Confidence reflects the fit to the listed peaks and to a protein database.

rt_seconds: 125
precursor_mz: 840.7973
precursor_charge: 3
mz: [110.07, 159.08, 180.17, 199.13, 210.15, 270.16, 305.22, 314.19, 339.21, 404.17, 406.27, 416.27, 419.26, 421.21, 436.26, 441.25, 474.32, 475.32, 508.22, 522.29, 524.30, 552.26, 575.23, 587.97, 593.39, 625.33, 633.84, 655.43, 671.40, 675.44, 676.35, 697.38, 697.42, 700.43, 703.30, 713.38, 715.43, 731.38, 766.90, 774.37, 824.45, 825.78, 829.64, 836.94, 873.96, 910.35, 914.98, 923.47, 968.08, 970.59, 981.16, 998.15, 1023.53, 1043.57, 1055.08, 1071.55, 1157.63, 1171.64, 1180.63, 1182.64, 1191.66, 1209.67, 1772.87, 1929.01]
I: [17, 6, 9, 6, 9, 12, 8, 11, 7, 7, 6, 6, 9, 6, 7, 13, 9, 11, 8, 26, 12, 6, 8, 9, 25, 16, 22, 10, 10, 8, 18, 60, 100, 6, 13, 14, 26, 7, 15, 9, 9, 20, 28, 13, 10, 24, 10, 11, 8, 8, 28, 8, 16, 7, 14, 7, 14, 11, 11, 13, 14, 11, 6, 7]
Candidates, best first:
#1 (+304.21)-AVVTHSSGNHGQALTYAAK(+304.21), high, 90%
Modified residues: a TMTpro tag on the N-terminus and a TMTpro tag on K19
Calculated monoisotopic mass: 2519.3742 Da
Error: -1.6 ppm
Share of listed intensity explained: 25%
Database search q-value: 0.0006
Protein match: Serine racemase (SRR, Q9GZT4)
Taxon: Homo sapiens
Measured neutral mass: 2519.370 Da
Identified fragments:
522.29: b8(2+)
593.39: y3
676.35: b11(2+)
110.07: H immonium
1023.53: y17(2+)
766.90: b13-H2O(2+)
1157.63: b9
1209.67: y9-NH3
923.47: y15(2+)
475.32: b2
914.98: y15-NH3(2+)
873.96: b15-H2O(2+)
675.44: b4
970.59: y6
731.38: b12-H2O(2+)
1043.57: b8
1929.01: y16-H2O

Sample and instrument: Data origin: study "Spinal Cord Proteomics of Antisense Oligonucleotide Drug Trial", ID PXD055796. In terms of species, the sample is from Homo sapiens. Experimental condition: run type: fraction series; material: spinal cord tissue; extract: high-pH reversed-phase peptide fraction; fraction: 05. The digest was prepared with trypsin. Acquired on Orbitrap Astral with HCD.